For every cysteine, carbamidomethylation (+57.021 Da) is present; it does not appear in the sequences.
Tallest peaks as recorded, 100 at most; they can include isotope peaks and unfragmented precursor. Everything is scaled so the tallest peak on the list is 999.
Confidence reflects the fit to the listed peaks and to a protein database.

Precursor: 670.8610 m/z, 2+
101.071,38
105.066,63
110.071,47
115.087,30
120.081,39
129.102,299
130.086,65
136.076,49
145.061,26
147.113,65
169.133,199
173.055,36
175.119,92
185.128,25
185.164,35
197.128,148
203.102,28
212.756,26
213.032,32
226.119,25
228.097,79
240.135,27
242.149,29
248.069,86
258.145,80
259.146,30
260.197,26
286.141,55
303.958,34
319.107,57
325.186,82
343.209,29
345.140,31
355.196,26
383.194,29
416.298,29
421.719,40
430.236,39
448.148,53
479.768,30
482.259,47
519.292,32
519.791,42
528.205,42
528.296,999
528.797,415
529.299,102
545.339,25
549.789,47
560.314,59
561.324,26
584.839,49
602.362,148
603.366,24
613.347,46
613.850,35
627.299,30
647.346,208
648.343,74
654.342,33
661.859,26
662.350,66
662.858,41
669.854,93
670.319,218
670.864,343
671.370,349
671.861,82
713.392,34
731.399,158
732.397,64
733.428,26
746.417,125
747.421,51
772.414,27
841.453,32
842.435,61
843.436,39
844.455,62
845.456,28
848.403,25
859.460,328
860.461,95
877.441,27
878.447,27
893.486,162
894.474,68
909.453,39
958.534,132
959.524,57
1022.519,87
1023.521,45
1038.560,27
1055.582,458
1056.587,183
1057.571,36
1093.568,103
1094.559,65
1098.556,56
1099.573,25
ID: N(deam)GLPVQEGERLK 0.99
Modified residues: deamidation on N1 | Calculated monoisotopic mass: 1339.7096 Da | Mass error: -1.6 ppm | Share of listed intensity explained: 65% | Cleavages seen: 11 of 11 | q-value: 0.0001 | Protein's organism: Mus musculus | Order taken from the database: none
Peaks accounted for: 101.07 imm Q, 129.10 y(1)-H2O+, 130.09 y(1)-NH3+, 145.06 a(2)+, 147.11 y(1)+, 169.13 int(PV-CO), 173.06 b(2)+, 197.13 int(PV), 258.15 a(3)+, 259.15 a(3)+ M+1, 260.20 y(2)+, 286.14 b(3)+, 325.19 int(PVQ), 355.20 a(4)+, 383.19 b(4)+, 416.30 y(3)+, 421.72 y(7)-NH3++, 430.24 y(7)++, 479.77 y(8)++, 482.26 b(5)+, 519.29 y(9)-H2O++, 519.79 y(9)-NH3++, 528.30 y(9)++, 528.80 y(9)++ M+1, 529.30 y(9)++ M+2, 545.34 y(4)+, 584.84 y(10)++, 602.36 y(5)+, 603.37 y(5)+ M+1, 613.35 y(11)++, 613.85 y(11)++ M+1, 661.86 parent-H2O++, 662.35 parent-NH3++, 670.86 parent++, 671.37 parent++ M+1, 713.39 y(6)-H2O+, 731.40 y(6)+, 732.40 y(6)+ M+1, 841.45 y(7)-H2O+, 842.44 y(7)-NH3+, 843.44 y(7)-NH3+ M+1, 859.46 y(7)+, 860.46 y(7)+ M+1, 958.53 y(8)+, 1038.56 y(9)-NH3+, 1055.58 y(9)+, 1056.59 y(9)+ M+1

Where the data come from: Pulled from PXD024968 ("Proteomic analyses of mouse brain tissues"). This sample is of Mus musculus origin. The digestion used trypsin. Mass spectrometer Q Exactive HF, fragmentation HCD.